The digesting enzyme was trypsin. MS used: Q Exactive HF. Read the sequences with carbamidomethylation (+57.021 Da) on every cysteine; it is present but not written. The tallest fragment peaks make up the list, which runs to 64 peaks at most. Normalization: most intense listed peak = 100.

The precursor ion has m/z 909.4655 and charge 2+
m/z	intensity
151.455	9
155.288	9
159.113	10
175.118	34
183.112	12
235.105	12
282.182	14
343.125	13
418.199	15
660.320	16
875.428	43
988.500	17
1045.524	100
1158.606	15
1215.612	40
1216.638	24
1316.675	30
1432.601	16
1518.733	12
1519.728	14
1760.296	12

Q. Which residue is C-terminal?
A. That is arginine (R).

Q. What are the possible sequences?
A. ISVSDTGIGISQLEQDR
Match confidence: secure

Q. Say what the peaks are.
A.
mz,ion
1045.524,y9
875.428,y7
1215.612,y11
175.118,y1
1316.675,y12
988.500,y8
660.320,b7
1158.606,b12
418.199,y3
282.182,b3-H2O
1519.728,y14+i
183.112,b2-H2O
1518.733,y14

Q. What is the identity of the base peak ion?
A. The peak at m/z 1045.524 belongs to y9, i.e. the last 9 residues (GISQLEQDR), charge 1+.

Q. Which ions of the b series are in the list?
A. b7 and b12.

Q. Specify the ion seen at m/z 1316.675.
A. What appears at m/z 1316.675 is y12, namely the last 12 residues (TGIGISQLEQDR), charge 1+.